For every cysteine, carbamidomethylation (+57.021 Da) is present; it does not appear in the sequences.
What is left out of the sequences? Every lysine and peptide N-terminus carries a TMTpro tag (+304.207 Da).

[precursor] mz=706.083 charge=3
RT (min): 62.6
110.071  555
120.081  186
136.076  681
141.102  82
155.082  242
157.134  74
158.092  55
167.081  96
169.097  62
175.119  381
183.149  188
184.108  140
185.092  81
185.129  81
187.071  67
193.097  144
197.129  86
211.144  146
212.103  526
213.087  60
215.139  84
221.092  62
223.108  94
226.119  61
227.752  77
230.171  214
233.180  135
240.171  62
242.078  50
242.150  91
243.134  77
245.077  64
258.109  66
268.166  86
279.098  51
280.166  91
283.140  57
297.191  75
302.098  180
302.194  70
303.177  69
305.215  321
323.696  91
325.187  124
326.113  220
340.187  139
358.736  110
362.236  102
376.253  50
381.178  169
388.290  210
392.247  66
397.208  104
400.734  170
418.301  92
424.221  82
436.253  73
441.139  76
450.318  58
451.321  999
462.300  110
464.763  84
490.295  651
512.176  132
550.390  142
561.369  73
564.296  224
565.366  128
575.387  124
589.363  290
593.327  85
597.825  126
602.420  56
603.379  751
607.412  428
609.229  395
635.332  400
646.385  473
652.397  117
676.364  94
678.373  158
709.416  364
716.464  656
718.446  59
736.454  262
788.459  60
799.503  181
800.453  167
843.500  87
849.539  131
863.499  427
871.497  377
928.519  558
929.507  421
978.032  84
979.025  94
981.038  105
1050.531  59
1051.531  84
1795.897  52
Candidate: GQVGPGAGPLELEGVK - confident
Mods: only the fixed ones; Chemical formula: C82[13C]14H160N20[15N]4O28; Backbone bonds with an ion: 12 of 15; Source protein: Vasorin (VASN, Q6EMK4); Location: 613-628; Protein's organism: Homo sapiens; Observed mass: 2115.227 Da
Annotated peaks:
ion	m/z
internal GPG	212.103
internal PGA	226.119
internal GPL	268.166
internal GPGA	283.140
cleaved tag	305.215
internal PLE	340.187
b1	362.236
internal GPLE	397.208
y1	451.321
a2	462.300
b2	490.295
y2	550.390
a3	561.369
b3	589.363
y3	607.412
b4	646.385
y4-H2O	718.446
y4	736.454
b6	800.453
a7	843.500
y5	849.539
b7	871.497
b8	928.519
Probably co-isolated: GQILM(ox)PNIGYGSNK [z=3] - y2 565.366, b3 603.379, y3 652.397, y4 709.416, b4 716.464, b5 863.499, y6 929.507

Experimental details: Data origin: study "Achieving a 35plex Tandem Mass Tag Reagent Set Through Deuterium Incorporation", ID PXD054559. Species: Homo sapiens. The sample: material: cells. Digestion protease: trypsin. The fragmentation method was HCD.